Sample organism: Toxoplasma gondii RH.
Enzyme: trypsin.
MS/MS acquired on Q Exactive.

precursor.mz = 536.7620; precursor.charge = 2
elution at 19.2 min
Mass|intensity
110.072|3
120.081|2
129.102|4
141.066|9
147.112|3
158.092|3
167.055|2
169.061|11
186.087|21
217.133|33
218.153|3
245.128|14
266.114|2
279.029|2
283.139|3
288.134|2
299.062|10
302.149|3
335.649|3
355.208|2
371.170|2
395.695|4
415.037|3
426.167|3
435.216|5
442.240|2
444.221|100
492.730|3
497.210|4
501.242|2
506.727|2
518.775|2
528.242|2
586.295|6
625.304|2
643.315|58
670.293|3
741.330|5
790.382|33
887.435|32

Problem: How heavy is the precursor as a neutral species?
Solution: By the relation M = (m/z − 1.00728) × 2, M is 1071.509 Da.

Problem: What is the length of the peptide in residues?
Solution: 11 residues long.

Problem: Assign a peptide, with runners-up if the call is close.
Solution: ANPFGGSSHAK (0.99)

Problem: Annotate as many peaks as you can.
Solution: y9++ 444.22; y7+ 643.32; y8+ 790.38; int(PF-CO) 217.13; y9+ 887.44; b2+ 186.09; int(PF) 245.13; b2-NH3+ 169.06; y6+ 586.30; y9-H2O++ 435.22; y8++ 395.70; y1-H2O+ 129.10; y1+ 147.11; b3+ 283.14; imm(H) 110.07; y10-NH3++ 492.73; a2+ 158.09; int(PFG) 302.15; imm(F) 120.08; y7-H2O+ 625.30; parent-NH3++ 528.24; y3+ 355.21; y4+ 442.24; b3-NH3+ 266.11; y10++ 501.24

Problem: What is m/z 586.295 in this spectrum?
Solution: m/z 586.295 is y6+: the last 6 residues (GSSHAK), charge 1+.